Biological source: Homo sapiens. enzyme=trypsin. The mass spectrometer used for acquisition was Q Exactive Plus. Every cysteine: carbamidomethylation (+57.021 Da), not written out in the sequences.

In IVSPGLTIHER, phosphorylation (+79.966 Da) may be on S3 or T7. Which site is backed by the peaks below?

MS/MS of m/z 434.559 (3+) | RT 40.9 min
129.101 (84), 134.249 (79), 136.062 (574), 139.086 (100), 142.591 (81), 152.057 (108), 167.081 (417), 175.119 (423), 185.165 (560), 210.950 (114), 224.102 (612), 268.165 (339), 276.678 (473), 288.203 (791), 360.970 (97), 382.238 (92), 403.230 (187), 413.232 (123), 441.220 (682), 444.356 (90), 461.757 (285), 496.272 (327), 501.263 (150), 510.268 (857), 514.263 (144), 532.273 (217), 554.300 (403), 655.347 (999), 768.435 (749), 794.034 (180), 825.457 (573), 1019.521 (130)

ion(s): y5 at 655.347, y6 at 768.435 and y7 at 825.457 | fits: S3 | does not fit: T7. The answer is S3, corresponding to IVS[Phospho]PGLTIHER.

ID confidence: 0.99
Peak labels: 175.119 y1 | 185.165 a2 | 268.165 int. PGL | 413.232 y7²⁺ | 441.220 y3 | 461.757 y8²⁺ | 496.272 y9-H3PO4²⁺ | 554.300 y4 | 655.347 y5 | 768.435 y6 | 825.457 y7